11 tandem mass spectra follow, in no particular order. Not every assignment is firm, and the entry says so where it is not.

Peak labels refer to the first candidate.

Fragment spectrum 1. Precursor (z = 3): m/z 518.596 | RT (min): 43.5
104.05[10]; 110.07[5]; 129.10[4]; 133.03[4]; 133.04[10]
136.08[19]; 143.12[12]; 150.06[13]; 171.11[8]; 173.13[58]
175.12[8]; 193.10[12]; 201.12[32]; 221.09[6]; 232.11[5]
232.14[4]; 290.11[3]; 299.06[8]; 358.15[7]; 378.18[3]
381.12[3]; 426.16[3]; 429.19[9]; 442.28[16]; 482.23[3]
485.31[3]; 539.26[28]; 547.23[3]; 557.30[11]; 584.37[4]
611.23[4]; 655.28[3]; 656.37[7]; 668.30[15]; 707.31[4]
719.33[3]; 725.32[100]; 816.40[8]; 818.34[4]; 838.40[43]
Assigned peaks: y5+ 611.23, b5+ 485.31, b6+ 584.37, y1-H2O+ 129.10, y5-CH4SO+ 547.23, M immonium 104.05
Proposed sequence: KTAALVMNIDDM(+15.99)SK at M+1, probability 0.45 / KTAALVM(+15.99)NIDDMSK at M+1, probability 0.05

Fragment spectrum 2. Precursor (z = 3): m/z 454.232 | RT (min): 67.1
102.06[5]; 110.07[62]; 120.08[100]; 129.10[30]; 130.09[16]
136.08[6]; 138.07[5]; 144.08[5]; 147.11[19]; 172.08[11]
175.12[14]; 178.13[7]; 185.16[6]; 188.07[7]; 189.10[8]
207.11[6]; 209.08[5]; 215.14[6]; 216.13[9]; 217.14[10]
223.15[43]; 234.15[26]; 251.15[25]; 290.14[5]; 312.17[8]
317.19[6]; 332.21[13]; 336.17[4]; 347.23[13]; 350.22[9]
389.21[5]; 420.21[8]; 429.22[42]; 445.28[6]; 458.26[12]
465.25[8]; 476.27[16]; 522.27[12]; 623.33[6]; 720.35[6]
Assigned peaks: y1+ 147.11, y2+ 234.15, y3+ 347.23, y4+ 476.27, y5+ 623.33, y7++ 420.21, b2+ 251.15, b3+ 350.22, b4+ 465.25, b5+ 522.27, y1-H2O+ 129.10, y1-NH3+ 130.09, y2-H2O+ 216.13, y4-H2O+ 458.26, b3-H2O+ 332.21, b7-H2O+ 720.35, a2+ 223.15, E immonium 102.06, H immonium 110.07, F immonium 120.08
Proposed sequence: HIVDGFS(-18.01)FELSK, probability 0.85
Modifications: dehydration on S7
Chemical formula: C64H93N15O18
Theoretical neutral mass: 1359.6823 Da
Backbone bonds with an ion: 9 of 11
Stretches of unproven order: H1-I2, F6-S7

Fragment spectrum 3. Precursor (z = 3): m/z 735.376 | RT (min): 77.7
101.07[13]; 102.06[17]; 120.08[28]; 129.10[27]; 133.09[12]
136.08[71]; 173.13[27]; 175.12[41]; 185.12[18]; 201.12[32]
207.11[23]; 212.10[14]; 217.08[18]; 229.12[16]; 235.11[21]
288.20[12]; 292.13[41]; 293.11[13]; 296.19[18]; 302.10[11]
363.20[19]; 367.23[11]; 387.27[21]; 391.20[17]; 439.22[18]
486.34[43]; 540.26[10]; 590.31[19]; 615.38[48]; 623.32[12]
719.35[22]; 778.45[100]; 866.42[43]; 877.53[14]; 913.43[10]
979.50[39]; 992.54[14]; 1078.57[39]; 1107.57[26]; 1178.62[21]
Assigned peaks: y1+ 175.12, y2+ 288.20, y3+ 387.27, y4+ 486.34, y5+ 615.38, y6+ 778.45, y8+ 992.54, y9+ 1107.57, y10+ 1178.62, b2+ 229.12, b4+ 439.22, b5+ 540.26, b9+ 913.43, y18-H2O++ 979.50, a2+ 201.12, internal ADD 302.10, Q immonium 101.07, E immonium 102.06, Y immonium 136.08
Proposed sequence: LDLD(-18.01)TASSQLADDVYEVVLR, probability 0.50 / LDLDT(-18.01)ASSQLADDVYEVVLR, probability 0.10 / LDLDTAS(-18.01)SQLADDVYEVVLR, probability 0.10 / LDLDTASS(-18.01)QLADDVYEVVLR, probability 0.10

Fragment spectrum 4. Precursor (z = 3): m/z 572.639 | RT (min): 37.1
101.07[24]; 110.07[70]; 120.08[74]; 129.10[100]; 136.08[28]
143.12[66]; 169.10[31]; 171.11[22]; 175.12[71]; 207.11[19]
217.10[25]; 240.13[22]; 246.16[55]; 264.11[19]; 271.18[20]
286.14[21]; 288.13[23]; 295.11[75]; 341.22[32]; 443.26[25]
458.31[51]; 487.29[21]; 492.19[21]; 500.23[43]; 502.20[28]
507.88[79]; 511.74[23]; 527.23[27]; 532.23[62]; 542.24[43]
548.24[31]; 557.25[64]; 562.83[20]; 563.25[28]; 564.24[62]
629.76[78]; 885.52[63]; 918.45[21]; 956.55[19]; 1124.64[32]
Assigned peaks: y1+ 175.12, y7+ 885.52, y7++ 443.26, y8+ 956.55, y10+ 1124.64, y10++ 562.83, b2-H2O+ 217.10, b3-H2O+ 288.13, a2+ 207.11, internal PAA 240.13, Q immonium 101.07, F immonium 120.08
Proposed sequence: FSAASQPAAPVTK(+57.02)EVR, probability 0.30 / FSAASQPAAPVTKE(+57.02)VR, probability 0.05

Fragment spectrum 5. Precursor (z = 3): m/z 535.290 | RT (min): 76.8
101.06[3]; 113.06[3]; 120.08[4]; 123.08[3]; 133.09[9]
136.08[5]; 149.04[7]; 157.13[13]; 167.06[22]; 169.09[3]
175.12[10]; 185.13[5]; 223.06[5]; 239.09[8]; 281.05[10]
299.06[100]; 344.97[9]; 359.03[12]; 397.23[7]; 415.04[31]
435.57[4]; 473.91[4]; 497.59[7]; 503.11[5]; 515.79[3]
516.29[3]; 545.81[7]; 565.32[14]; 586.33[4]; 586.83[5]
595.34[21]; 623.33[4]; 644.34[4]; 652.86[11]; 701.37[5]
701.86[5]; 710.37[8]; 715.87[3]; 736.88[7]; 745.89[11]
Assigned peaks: no ion series assigned
Proposed sequence: none found

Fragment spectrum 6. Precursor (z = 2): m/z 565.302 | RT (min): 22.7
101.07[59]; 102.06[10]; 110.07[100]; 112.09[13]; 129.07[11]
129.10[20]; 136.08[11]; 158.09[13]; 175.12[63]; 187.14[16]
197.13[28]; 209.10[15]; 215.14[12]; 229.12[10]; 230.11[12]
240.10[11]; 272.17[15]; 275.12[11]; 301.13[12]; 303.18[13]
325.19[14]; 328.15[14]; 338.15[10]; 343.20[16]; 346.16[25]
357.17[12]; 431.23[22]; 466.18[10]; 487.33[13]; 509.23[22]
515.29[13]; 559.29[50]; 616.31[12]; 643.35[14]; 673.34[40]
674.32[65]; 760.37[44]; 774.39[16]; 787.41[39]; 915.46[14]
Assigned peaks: y1+ 175.12, y2+ 303.18, y3+ 431.23, y4+ 559.29, y5+ 674.32, y6+ 787.41, y7+ 915.46, b2+ 215.14, y1-NH3+ 158.09, b2-H2O+ 197.13, b3-H2O+ 325.19, a2+ 187.14, internal QLN(+0.98) 357.17, Q immonium 101.07, R-NH3 immonium 112.09
Proposed sequence: LTQLN(+0.98)QQQR, probability 0.98
Modifications: deamidation on N5
Chemical formula: C46H80N16O17
Theoretical neutral mass: 1128.5887 Da
Backbone bonds with an ion: 7 of 8
Stretches of unproven order: L1-T2

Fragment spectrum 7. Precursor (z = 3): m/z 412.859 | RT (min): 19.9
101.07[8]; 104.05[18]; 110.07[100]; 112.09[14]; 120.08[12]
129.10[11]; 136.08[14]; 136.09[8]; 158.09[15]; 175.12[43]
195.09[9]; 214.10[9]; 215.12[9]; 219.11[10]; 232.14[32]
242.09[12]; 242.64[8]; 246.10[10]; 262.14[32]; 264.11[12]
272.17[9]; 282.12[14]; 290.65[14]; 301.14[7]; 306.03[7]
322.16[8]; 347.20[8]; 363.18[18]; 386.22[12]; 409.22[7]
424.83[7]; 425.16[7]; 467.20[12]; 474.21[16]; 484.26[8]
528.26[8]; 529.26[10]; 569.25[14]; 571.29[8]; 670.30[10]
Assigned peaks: y1+ 175.12, y3+ 409.22, y4+ 569.25, y5+ 670.30, b2+ 195.09, b5+ 467.20, y1-NH3+ 158.09, H immonium 110.07, R-NH3 immonium 112.09, Y immonium 136.08
Proposed sequence: HGASNVTC(+57.02)AYR at M+1, probability 0.98
Modifications: carbamidomethylation on C8
Chemical formula: C50H78N18O17S
Theoretical neutral mass: 1234.5513 Da
Backbone bonds with an ion: 6 of 10
Stretches of unproven order: H1-G2, A3-N5, A9-Y10

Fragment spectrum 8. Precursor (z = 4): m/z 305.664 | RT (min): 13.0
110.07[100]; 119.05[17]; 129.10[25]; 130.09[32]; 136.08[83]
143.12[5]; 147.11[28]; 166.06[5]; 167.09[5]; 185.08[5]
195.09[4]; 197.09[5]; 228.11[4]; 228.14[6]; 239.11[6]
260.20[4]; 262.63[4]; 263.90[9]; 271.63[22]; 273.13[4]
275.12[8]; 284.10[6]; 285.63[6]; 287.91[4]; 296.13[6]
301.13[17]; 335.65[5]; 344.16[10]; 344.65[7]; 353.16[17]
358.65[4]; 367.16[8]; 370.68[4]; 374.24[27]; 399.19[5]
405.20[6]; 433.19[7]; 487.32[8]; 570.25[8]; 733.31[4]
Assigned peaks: y1+ 147.11, y2+ 260.20, y4+ 374.24, y5+ 487.32, b2+ 301.13, b6+ 733.31, b6++ 367.16, y1-H2O+ 129.10, y1-NH3+ 130.09, a2+ 273.13, internal GH-CO 167.09, internal GH 195.09, internal IGG 228.14, internal HT 239.11, internal HH 275.12, internal HTG 296.13, internal HHTG 433.19, H immonium 110.07, Y immonium 136.08
Proposed sequence: YHHTGHIGGIK, probability 0.99
Modifications: none
Chemical formula: C55H82N18O14
Theoretical neutral mass: 1218.6258 Da
Backbone bonds with an ion: 5 of 10
Peptide ends: one end was not made by the enzyme
Stretches of unproven order: Y1-H2, H3-H6

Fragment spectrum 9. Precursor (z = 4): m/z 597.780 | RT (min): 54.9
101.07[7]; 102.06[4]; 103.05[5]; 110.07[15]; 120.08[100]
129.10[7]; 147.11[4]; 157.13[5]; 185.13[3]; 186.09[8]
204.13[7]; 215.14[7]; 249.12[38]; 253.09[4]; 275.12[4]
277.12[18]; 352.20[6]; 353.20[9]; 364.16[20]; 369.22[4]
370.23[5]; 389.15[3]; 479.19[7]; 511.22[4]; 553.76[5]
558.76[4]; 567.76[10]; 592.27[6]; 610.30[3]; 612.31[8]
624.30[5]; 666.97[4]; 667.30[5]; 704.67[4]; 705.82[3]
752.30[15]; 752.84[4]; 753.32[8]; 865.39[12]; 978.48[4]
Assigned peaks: y1+ 147.11, y2+ 204.13, y3+ 364.16, y4+ 479.19, y5+ 592.27, y6+ 752.30, y7+ 865.39, y8+ 978.48, y12++ 752.84, y16+++ 666.97, y17+++ 704.67, b2+ 277.12, b11++ 705.82, y1-H2O+ 129.10, a2+ 249.12, internal LT 215.14, internal HD 253.09, internal HH 275.12, internal C(+57.02)LD 389.15, Q immonium 101.07, E immonium 102.06, H immonium 110.07, F immonium 120.08, y16+++ isotope 667.30
Proposed sequence: FELTQQHHHDHLIC(+57.02)LDC(+57.02)GK, probability 0.99
Modifications: carbamidomethylation on C14 and carbamidomethylation on C17
Chemical formula: C102H154N32O31S2
Theoretical neutral mass: 2387.0899 Da
Backbone bonds with an ion: 11 of 18
Peptide ends: one end was not made by the enzyme
Stretches of unproven order: F1-E2, T4-H7, H8-H11

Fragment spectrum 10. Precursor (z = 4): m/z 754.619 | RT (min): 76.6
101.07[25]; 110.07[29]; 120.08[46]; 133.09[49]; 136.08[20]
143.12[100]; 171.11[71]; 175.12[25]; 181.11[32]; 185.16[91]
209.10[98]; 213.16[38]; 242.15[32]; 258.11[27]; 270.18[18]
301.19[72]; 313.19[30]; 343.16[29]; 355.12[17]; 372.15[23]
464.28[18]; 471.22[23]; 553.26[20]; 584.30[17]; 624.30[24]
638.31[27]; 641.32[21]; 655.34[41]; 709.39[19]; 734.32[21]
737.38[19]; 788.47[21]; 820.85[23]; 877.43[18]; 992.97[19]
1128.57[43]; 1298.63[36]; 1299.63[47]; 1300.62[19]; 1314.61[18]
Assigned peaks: y3+ 301.19, y8+ 788.47, y21++ 1128.57, b2+ 171.11, b3+ 242.15, y25-NH3++ 1314.61, a2+ 143.12, internal AEG 258.11, internal GVL 270.18, Q immonium 101.07, F immonium 120.08
Proposed sequence: AVAEGANM(+15.99)PTTIEATELFQQAGVLFAPGK with a potassium ion in place of a proton (+37.956 Da) (unlocalised), probability 0.40

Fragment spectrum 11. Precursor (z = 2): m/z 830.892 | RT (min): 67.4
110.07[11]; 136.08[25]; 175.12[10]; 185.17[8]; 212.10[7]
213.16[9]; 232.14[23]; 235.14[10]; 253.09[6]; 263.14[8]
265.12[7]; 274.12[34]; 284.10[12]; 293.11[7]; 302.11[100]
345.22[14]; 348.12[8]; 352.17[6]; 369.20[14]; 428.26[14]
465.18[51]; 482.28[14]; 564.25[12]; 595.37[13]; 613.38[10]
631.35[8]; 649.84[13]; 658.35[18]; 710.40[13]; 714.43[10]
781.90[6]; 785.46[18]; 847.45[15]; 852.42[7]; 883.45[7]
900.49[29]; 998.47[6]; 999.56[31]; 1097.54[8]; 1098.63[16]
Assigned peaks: y1+ 175.12, y2+ 232.14, y3+ 345.22, y9+ 998.47, y10+ 1097.54, b2+ 302.11, b3+ 465.18, b4+ 564.25, y4-H3PO4+ 428.26, y6-H3PO4+ 613.38, y7-H3PO4+ 714.43, y8-H3PO4+ 785.46, y9-H3PO4+ 900.49, y10-H3PO4+ 999.56, y11-H3PO4+ 1098.63, y12-H3PO4++ 631.35, b2-H2O+ 284.10, a2+ 274.12, p-H3PO4++ 781.90, internal YV-CO 235.14, internal YV 263.14, Y immonium 136.08
Proposed sequence: DWYVVDATGKT(+79.97)LGR, probability 0.95
Modifications: phosphorylation on T11
Chemical formula: C71H110N19O25P
Theoretical neutral mass: 1659.7658 Da
Backbone bonds with an ion: 7 of 13
Stretches of unproven order: D1-W2, D6-T11

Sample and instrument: Digestion was done with trypsin. The spectra come from Q Exactive HF, and fragmentation was by HCD.